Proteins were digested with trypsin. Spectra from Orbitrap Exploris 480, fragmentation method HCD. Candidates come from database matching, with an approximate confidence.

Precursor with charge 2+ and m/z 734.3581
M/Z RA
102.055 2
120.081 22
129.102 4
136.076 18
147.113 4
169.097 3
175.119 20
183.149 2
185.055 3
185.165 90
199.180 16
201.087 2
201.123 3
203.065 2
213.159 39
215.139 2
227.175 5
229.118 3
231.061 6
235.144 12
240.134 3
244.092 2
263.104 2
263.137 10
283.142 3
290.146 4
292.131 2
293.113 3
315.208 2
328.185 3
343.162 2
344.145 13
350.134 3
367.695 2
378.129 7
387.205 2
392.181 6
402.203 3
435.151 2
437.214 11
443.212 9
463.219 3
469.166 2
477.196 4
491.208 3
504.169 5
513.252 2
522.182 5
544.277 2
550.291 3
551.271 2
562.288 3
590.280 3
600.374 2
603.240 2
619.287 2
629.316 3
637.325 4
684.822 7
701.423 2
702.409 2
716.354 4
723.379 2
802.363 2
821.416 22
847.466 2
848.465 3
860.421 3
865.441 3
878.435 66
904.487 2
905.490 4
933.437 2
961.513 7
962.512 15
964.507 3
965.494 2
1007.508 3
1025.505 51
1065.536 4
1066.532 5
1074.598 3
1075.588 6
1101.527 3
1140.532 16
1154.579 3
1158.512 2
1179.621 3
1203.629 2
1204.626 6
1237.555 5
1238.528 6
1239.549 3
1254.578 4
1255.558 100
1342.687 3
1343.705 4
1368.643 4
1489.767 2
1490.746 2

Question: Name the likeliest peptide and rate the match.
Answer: VLDDTYRSEVDR - 0.98

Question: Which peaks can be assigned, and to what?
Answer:
| m/z | ion |
|---|---|
| 175.119 | y1 |
| 290.146 | y2 |
| 1025.505 | y8 |
| 513.252 | y8++ |
| 1140.532 | y9 |
| 1255.558 | y10 |
| 1368.643 | y11 |
| 684.822 | y11++ |
| 213.159 | b2 |
| 328.185 | b3 |
| 443.212 | b4 |
| 1007.508 | y8-H2O |
| 1237.555 | y10-H2O |
| 1238.528 | y10-NH3 |
| 619.287 | y10-H2O++ |
| 933.437 | b8-NH3 |
| 185.165 | a2 |
| 201.123 | LD-CO internal |
| 203.065 | DD-CO internal |
| 229.118 | LD internal |
| 231.061 | DD internal |
| 344.145 | LDD internal |
| 102.055 | imm(E) |
| 136.076 | imm(Y) |
Probable co-eluting peptide: VYELGGPEVLSFR [z=2] - b2 263.137, b3 392.181, b5 562.288, y7 847.466, y8 904.487, y9 961.513, y10 1074.598, y11 1203.629